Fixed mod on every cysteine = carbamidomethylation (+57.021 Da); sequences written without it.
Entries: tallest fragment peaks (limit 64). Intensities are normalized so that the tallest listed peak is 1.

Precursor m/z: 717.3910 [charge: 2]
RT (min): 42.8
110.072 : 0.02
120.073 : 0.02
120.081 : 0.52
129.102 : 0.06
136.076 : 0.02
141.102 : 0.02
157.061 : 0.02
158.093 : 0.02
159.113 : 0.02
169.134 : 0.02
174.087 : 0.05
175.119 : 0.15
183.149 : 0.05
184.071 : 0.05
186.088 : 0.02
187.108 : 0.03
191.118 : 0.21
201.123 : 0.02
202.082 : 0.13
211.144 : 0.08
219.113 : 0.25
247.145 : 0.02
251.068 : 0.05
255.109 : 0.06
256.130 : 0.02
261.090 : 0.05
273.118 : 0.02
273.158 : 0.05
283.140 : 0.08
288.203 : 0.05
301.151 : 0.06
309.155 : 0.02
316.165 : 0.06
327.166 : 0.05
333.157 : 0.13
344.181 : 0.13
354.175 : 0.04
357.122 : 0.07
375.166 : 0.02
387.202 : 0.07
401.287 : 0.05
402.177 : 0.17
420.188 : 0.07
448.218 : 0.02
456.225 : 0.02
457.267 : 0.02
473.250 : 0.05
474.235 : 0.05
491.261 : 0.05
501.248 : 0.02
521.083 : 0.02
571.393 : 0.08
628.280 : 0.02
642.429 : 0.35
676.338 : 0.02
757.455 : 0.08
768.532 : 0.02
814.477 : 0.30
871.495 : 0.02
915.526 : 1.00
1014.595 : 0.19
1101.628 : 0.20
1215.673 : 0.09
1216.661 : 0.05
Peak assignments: 175.119 (y1), 288.203 (y2), 401.287 (y3), 571.393 (y5), 642.429 (y6), 757.455 (y7), 814.477 (y8), 915.526 (y9), 1014.595 (y10), 1101.628 (y11), 1215.673 (y12), 219.113 (b2), 333.157 (b3), 420.188 (b4), 158.093 (y1-NH3), 402.177 (b4-H2O), 501.248 (b5-H2O), 191.118 (a2), 159.113 (int. SV-CO), 174.087 (int. NS-CO), 184.071 (int. NS-H2O), 186.088 (int. AN), 187.108 (int. SV), 201.123 (int. VT), 202.082 (int. NS), 255.109 (int. ANS-H2O), 273.118 (int. ANS), 283.140 (int. NSV-H2O), 301.151 (int. NSV), 120.081 (imm(F))
Sequences that fit:
1) FANSVTGDAGLILR | 0.99
PTMs: none
Monoisotopic mass: 1432.7674 Da
Mass error: +0.0 ppm
Share of listed intensity explained: 78%
Bond coverage: 11 of 13
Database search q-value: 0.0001
Observed mass: 1432.767 Da

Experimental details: The sample is from Myxococcus xanthus DK 1622. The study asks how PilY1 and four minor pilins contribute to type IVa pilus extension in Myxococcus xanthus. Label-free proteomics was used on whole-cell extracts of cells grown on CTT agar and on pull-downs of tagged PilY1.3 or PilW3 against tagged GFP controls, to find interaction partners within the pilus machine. Protease for the digest: trypsin. The mass spectrometer used for acquisition was Q Exactive.